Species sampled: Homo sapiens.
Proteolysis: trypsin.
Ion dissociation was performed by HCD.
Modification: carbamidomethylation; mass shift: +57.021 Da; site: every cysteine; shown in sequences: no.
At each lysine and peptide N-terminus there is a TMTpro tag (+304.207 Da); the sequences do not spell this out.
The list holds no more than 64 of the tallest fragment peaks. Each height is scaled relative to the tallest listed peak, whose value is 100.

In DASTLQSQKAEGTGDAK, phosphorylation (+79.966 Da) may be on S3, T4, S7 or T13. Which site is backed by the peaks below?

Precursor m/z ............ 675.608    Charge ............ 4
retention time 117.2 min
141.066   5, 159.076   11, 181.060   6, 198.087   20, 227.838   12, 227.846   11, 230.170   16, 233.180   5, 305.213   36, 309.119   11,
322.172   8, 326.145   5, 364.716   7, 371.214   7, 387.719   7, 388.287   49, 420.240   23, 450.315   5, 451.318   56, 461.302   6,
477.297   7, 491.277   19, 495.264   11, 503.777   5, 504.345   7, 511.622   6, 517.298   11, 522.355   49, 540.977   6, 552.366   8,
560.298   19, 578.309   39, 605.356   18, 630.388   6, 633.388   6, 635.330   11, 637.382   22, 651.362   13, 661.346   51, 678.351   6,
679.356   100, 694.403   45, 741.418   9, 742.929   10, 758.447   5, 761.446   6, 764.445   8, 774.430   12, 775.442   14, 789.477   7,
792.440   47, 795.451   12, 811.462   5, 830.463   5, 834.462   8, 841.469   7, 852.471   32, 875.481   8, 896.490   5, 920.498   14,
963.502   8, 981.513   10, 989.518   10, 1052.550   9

Assigned site S7: DASTLQS[Phospho]QKAEGTGDAK. The site that agrees with b4+ at 679.356, b5+ at 792.440 and b6+ at 920.498 is S7 and not T4. S7 accounts for b3+ at 578.309, b4+ at 679.356 and b5+ at 792.440, which S3 cannot do. Checked against y9++ at 742.929, y5+ at 795.451 and y6+ at 852.471: S7 fits, no fit for T13.

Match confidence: 0.99
Interpreted peaks: 451.318 y1+ +K, 522.355 y2+ +A, 637.382 y3+ +D, 694.403 y4+ +G, 795.451 y5+ +T, 852.471 y6+ +G, 981.513 y7+ +E, 1052.550 y8+ +A, 742.929 y9++ +K, 420.240 b1+ +D, 491.277 b2+ +A, 578.309 b3+ +S, 679.356 b4+ +T, 792.440 b5+ +L, 920.498 b6+ +Q, 504.345 y2-H2O+, 834.462 y6-H2O+, 963.502 y7-H2O+, 841.469 y11-H3PO4++, 560.298 b3-H2O+, 661.346 b4-H2O+, 774.430 b5-H2O+, 989.518 b7-H3PO4+, 775.442 b9-H3PO4++, 875.481 b11-H3PO4++, 651.362 a4+, 764.445 a5+, 141.066 AS-H2O internal, 159.076 AS internal, 633.388 KAE internal, 761.446 QKAE internal, 305.213 tag ion